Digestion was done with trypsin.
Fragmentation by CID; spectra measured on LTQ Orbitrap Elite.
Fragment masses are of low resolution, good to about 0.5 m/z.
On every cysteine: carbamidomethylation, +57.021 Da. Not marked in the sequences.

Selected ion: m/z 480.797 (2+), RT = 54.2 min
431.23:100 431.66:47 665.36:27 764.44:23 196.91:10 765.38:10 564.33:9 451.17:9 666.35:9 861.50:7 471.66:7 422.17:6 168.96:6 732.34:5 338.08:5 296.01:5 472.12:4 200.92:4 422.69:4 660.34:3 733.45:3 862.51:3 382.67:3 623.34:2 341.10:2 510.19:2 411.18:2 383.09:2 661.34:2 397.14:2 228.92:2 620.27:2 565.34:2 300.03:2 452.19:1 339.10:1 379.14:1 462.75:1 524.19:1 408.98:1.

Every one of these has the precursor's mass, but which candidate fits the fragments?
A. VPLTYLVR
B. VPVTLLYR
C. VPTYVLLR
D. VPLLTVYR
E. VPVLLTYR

Answer: B

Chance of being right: 0.99
Labelled peaks: 168.96 a2+, 196.91 b2+, 296.01 b3+, 338.08 y2+, 379.14 b4-H2O+, 382.67 y6++, 397.14 b4+, 422.17 y7-H2O++, 431.23 y7++, 451.17 y3+, 452.19 y3+ isotope, 471.66 prec-H2O++, 510.19 b5+, 564.33 y4+, 565.34 y4+ isotope, 623.34 b6+, 665.36 y5+, 666.35 y5+ isotope, 764.44 y6+, 765.38 y6+ isotope, 861.50 y7+, 862.51 y7+ isotope